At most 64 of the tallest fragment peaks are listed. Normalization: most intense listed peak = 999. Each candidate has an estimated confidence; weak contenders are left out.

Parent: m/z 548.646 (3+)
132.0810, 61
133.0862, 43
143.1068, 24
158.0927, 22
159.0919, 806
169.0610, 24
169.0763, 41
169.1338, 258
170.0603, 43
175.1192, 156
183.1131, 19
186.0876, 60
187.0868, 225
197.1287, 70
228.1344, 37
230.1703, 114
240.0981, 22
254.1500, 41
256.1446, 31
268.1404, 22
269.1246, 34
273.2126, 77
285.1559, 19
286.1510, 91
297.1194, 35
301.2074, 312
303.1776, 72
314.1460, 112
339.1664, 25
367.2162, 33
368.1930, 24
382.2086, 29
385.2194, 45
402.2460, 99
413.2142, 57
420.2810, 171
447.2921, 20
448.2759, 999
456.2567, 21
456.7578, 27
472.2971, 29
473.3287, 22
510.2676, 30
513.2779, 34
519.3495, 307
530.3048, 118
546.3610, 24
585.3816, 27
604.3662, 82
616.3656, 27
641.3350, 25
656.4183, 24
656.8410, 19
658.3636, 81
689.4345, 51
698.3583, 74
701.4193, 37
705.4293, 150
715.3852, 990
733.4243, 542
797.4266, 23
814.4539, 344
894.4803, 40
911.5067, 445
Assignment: (+229.16)-AFVWPVGQQVQR (prob. 0.99)
Modifications: a TMT 6/10/11-plex tag on the N-terminus | Share of listed intensity explained: 86%
Interpreted peaks:
158.0927: y1-NH3
159.0919: immonium W
169.1338: internal PV-CO
175.1192: y1
186.0876: internal GQ
197.1287: internal PV
228.1344: internal QV
230.1703: tag ion
254.1500: internal PVG
273.2126: a1
285.1559: internal VGQ
286.1510: y2-NH3
301.2074: b1
303.1776: y2
314.1460: internal GQQ
382.2086: internal PVGQ
385.2194: y3-NH3
402.2460: y3
413.2142: internal VGQQ
420.2810: a2
448.2759: b2
456.2567: y8²⁺
510.2676: internal PVGQQ
513.2779: y4-NH3
519.3495: a3
530.3048: y4
641.3350: y5-NH3
658.3636: y5
698.3583: y6-NH3
705.4293: a4
715.3852: y6
733.4243: b4
797.4266: y7-NH3
814.4539: y7
894.4803: y8-NH3
911.5067: y8

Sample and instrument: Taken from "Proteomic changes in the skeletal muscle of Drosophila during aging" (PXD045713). Sample organism: Drosophila melanogaster. Proteolysis was carried out with trypsin. The mass spectrometer used was Orbitrap Fusion, with HCD as the fragmentation method.